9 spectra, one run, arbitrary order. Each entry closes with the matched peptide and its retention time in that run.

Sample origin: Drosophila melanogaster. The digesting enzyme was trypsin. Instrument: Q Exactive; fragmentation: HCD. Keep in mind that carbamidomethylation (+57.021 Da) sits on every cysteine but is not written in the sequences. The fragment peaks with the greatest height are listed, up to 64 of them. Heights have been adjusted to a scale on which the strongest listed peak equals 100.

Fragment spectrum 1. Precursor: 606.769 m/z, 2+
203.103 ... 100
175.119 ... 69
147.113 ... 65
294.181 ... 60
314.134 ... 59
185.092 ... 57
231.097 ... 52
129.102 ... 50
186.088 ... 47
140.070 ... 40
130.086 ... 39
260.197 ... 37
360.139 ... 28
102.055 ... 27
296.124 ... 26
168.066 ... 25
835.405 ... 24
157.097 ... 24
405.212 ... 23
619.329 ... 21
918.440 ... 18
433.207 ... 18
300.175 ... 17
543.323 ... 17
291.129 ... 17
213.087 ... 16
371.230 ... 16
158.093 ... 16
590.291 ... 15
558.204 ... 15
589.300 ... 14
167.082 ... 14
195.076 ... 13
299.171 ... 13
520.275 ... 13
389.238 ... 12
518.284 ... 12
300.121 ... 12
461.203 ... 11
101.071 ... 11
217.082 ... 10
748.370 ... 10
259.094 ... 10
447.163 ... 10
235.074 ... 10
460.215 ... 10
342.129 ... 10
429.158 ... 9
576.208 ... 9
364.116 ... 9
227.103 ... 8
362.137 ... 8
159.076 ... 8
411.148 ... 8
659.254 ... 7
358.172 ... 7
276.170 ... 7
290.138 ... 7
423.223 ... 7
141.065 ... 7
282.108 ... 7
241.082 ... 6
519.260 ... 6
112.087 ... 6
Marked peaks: 147.113 -> y1 +K; 260.197 -> y2 +I; 389.238 -> y3 +E; 518.284 -> y4 +E; 619.329 -> y5 +T; 748.370 -> y6 +E; 835.405 -> y7 +S; 231.097 -> b2 +TE; 129.102 -> y1-H2O; 130.086 -> y1-NH3; 371.230 -> y3-H2O; 918.440 -> y8-CH4SO; 213.087 -> b2-H2O; 314.134 -> b3-CH4SO; 203.103 -> a2; 342.129 -> internal ETE-H2O; 360.139 -> internal ETE; 364.116 -> internal EM[Oxidation]S; 102.055 -> imm E
Candidates, best first:
* TEM[Oxidation]SETEEIK - 99%
RT (min): 17.2

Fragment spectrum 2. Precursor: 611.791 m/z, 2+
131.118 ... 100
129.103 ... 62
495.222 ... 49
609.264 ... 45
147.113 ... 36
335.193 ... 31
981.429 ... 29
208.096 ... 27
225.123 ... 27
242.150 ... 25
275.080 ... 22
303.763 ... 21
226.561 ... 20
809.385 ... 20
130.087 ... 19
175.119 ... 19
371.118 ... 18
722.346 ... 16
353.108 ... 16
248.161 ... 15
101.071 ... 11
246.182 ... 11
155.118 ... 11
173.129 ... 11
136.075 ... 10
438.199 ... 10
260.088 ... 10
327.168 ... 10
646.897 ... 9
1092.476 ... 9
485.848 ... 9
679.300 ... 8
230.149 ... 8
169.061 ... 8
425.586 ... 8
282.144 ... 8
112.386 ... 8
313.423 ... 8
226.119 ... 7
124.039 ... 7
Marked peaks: 147.113 -> y1 +K; 248.161 -> y2 +T; 335.193 -> y3 +S; 495.222 -> y4 +C; 609.264 -> y5 +N; 722.346 -> y6 +L; 809.385 -> y7 +S; 981.429 -> y9 +GD; 242.150 -> b2 +LQ; 129.103 -> y1-H2O; 130.087 -> y1-NH3; 230.149 -> y2-H2O; 225.123 -> b2-NH3; 282.144 -> b3-NH3; 260.088 -> internal GDS; 275.080 -> internal NC; 101.071 -> imm Q
Candidates, best first:
* LQGDSLNCSTK - 99%
RT (min): 19.1

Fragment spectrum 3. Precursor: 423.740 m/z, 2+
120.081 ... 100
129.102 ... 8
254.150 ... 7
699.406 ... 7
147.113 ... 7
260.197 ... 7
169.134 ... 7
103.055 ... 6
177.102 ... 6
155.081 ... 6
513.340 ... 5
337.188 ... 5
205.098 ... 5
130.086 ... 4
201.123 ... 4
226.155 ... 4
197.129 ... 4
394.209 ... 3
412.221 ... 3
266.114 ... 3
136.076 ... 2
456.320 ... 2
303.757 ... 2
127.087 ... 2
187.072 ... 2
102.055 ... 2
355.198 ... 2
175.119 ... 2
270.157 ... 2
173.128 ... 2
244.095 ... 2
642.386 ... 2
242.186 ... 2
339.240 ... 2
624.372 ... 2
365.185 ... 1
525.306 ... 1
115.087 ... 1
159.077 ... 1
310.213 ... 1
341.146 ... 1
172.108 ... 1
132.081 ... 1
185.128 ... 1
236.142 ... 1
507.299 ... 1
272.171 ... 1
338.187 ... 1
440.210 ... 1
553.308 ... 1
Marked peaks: 147.113 -> y1 +K; 260.197 -> y2 +L; 456.320 -> y4 +PV; 513.340 -> y5 +G; 642.386 -> y6 +E; 699.406 -> y7 +G; 205.098 -> b2 +FG; 129.102 -> y1-H2O; 130.086 -> y1-NH3; 242.186 -> y2-H2O; 624.372 -> y6-H2O; 177.102 -> a2; 127.087 -> internal GP-CO; 155.081 -> internal GP; 159.077 -> internal GE-CO; 169.134 -> internal PV-CO; 187.072 -> internal GE; 197.129 -> internal PV; 244.095 -> internal GEG; 254.150 -> internal GPV; 310.213 -> internal PVL; 341.146 -> internal GEGP; 102.055 -> imm E; 120.081 -> imm F
Candidates, best first:
* FGEGPVLK - 99%
RT (min): 35.3

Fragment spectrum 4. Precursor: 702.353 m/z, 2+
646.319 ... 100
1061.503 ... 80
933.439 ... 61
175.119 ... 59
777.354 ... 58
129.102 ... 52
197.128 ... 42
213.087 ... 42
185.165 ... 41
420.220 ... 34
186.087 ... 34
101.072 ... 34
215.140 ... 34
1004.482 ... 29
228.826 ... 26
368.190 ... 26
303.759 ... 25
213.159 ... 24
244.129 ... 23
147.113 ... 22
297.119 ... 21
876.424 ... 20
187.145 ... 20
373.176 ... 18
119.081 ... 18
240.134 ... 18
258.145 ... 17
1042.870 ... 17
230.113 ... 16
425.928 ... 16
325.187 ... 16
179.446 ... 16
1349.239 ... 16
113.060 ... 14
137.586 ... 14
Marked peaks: 175.119 -> y1 +R; 420.220 -> y4 +GTS; 646.319 -> y6 +PE; 777.354 -> y7 +M; 876.424 -> y8 +V; 933.439 -> y9 +G; 1004.482 -> y10 +A; 1061.503 -> y11 +G; 215.140 -> b2 +LT; 197.128 -> b2-H2O; 325.187 -> b3-H2O; 187.145 -> a2; 186.087 -> internal QG; 230.113 -> internal TQ; 101.072 -> imm Q
Candidates, best first:
* LTQGAGVMPEGTSR - 99%
RT (min): 28.3

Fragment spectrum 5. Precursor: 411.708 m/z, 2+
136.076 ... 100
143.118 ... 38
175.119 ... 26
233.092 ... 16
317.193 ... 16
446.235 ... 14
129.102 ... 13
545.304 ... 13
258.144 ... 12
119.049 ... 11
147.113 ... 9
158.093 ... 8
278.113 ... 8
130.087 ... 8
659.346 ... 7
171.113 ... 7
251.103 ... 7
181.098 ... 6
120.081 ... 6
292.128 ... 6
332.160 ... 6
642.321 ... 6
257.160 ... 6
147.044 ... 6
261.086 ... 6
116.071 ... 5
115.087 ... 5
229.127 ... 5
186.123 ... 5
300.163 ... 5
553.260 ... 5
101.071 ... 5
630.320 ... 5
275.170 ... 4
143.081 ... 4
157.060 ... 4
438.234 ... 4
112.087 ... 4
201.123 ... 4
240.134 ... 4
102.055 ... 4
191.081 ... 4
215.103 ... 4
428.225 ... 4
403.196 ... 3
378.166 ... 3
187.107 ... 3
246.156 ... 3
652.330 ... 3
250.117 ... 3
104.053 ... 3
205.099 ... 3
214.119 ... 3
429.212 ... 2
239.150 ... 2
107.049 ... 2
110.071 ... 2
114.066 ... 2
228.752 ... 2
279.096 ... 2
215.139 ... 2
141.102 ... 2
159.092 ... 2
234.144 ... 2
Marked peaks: 175.119 -> y1 +R; 246.156 -> y2 +A; 317.193 -> y3 +A; 446.235 -> y4 +E; 545.304 -> y5 +V; 659.346 -> y6 +N; 278.113 -> b2 +YN; 158.093 -> y1-NH3; 229.127 -> y2-NH3; 300.163 -> y3-NH3; 428.225 -> y4-H2O; 429.212 -> y4-NH3; 642.321 -> y6-NH3; 261.086 -> b2-NH3; 250.117 -> a2; 403.196 -> precursor-NH3^2; 115.087 -> internal AA-CO; 143.081 -> internal AA; 186.123 -> internal NV-CO; 214.119 -> internal NV; 102.055 -> imm E; 112.087 -> imm R-NH3; 136.076 -> imm Y
Candidates, best first:
* YNVEAAR - 99%
RT (min): 18.9

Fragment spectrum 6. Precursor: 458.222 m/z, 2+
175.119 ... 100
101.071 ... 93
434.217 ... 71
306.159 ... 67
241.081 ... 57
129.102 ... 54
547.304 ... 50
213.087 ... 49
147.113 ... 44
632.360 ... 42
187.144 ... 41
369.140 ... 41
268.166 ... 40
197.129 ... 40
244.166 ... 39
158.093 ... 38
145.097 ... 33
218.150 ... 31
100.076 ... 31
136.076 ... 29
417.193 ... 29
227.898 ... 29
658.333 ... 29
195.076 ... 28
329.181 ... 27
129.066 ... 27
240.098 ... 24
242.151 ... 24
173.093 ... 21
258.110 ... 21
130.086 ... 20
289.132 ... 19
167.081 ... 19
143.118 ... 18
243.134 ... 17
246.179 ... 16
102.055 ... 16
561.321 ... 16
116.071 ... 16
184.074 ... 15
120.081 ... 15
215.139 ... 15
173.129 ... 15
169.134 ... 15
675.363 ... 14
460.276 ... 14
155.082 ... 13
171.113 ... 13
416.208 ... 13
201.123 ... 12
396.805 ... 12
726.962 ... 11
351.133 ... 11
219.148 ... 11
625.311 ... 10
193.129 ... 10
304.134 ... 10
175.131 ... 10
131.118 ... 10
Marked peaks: 175.119 -> y1 +R; 306.159 -> y2 +M; 434.217 -> y3 +Q; 547.304 -> y4 +L; 675.363 -> y5 +Q; 241.081 -> b2 +[Gln->pyro-Glu]-QE; 369.140 -> b3 +Q; 158.093 -> y1-NH3; 289.132 -> y2-NH3; 416.208 -> y3-H2O; 417.193 -> y3-NH3; 658.333 -> y5-NH3; 351.133 -> b3-H2O; 213.087 -> a2; 101.071 -> imm Q; 102.055 -> imm E
Candidates, best first:
* [Gln->pyro-Glu]-QEQLQMR - 99%
RT (min): 32.5

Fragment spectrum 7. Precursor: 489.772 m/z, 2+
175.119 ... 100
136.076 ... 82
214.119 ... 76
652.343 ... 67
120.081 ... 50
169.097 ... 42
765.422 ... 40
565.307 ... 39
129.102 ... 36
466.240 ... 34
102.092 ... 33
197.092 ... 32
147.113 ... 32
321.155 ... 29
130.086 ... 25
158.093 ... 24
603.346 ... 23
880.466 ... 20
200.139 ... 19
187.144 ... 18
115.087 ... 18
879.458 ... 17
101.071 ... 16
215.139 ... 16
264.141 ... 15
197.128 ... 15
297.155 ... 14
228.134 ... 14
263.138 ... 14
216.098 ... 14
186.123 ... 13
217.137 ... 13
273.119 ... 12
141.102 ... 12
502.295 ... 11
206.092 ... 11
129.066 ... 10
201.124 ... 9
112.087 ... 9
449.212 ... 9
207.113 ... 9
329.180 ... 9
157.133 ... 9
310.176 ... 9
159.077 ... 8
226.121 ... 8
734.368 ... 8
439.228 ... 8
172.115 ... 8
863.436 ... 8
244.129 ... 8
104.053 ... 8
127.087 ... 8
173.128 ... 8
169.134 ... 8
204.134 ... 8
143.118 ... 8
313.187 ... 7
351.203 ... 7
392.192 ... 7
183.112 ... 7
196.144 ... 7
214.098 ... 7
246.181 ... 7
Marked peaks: 175.119 -> y1 +R; 466.240 -> y4 +GAY; 565.307 -> y5 +V; 652.343 -> y6 +S; 765.422 -> y7 +L; 879.458 -> y8 +N; 214.119 -> b2 +VN; 158.093 -> y1-NH3; 321.155 -> y2-NH3; 392.192 -> y3-NH3; 449.212 -> y4-NH3; 197.092 -> b2-NH3; 310.176 -> b3-NH3; 186.123 -> a2; 101.071 -> internal GA-CO; 129.066 -> internal GA; 173.128 -> internal LS-CO; 183.112 -> internal LS-H2O; 200.139 -> internal NL-CO; 201.124 -> internal LS; 228.134 -> internal NL; 244.129 -> internal SVG; 112.087 -> imm R-NH3; 136.076 -> imm Y
Candidates, best first:
* VNLSVGAYR - 99%
RT (min): 54.0

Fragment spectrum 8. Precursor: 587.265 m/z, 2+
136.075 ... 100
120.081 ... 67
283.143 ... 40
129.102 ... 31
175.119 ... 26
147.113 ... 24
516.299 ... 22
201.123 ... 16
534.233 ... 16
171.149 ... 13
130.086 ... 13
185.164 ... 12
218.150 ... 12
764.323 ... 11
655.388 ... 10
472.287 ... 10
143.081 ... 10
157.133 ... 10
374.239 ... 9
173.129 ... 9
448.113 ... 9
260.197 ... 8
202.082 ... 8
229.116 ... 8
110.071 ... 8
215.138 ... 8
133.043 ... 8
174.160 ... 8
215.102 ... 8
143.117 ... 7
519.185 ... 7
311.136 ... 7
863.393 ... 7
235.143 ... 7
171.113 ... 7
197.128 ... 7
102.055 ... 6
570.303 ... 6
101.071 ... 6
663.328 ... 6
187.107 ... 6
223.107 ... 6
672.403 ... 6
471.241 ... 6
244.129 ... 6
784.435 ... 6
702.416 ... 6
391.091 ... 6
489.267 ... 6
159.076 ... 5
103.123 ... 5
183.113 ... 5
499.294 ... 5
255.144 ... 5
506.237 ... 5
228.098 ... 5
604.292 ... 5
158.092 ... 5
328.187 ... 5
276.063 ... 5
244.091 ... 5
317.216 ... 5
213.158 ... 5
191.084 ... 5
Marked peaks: 147.113 -> y1 +K; 218.150 -> y2 +A; 317.216 -> y3 +V; 374.239 -> y4 +G; 489.267 -> y5 +D; 604.292 -> y6 +D; 764.323 -> y7 +C; 863.393 -> y8 +V; 311.136 -> b2 +FY; 129.102 -> y1-H2O; 130.086 -> y1-NH3; 201.123 -> y2-NH3; 283.143 -> a2; 143.117 -> internal VA-CO; 171.113 -> internal VA; 276.063 -> internal CD; 391.091 -> internal CDD; 448.113 -> internal CDDG; 120.081 -> imm F; 133.043 -> imm C(cam); 136.075 -> imm Y
Candidates, best first:
* FYVCDDGVAK - 99%
RT (min): 52.9

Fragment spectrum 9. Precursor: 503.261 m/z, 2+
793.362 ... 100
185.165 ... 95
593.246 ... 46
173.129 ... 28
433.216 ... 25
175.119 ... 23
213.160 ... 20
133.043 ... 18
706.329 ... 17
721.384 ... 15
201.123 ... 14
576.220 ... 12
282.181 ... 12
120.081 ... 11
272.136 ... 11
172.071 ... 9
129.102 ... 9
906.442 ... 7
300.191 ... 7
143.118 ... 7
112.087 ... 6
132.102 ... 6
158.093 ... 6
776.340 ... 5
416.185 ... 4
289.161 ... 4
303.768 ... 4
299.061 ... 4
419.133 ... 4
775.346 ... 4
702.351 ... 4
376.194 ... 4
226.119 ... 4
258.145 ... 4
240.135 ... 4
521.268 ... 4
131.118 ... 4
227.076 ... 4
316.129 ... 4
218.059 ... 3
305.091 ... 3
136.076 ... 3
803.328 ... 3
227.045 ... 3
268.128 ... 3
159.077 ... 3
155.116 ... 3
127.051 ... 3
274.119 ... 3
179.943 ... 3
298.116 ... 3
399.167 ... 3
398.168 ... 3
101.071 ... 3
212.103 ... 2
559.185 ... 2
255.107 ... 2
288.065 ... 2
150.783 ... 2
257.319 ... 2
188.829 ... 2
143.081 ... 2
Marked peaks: 175.119 -> y1 +R; 289.161 -> y2 +N; 376.194 -> y3 +S; 433.216 -> y4 +G; 593.246 -> y5 +C; 706.329 -> y6 +L; 793.362 -> y7 +S; 906.442 -> y8 +I; 213.160 -> b2 +VI; 300.191 -> b3 +S; 158.093 -> y1-NH3; 272.136 -> y2-NH3; 416.185 -> y4-NH3; 576.220 -> y5-NH3; 775.346 -> y7-H2O; 776.340 -> y7-NH3; 282.181 -> b3-H2O; 185.165 -> a2; 173.129 -> internal IS-CO; 201.123 -> internal IS; 218.059 -> internal CG; 274.119 -> internal LC; 305.091 -> internal CGS; 419.133 -> internal CGSN; 112.087 -> imm R-NH3; 133.043 -> imm C(cam)
Candidates, best first:
* VISLCGSNR - 99%
RT (min): 30.6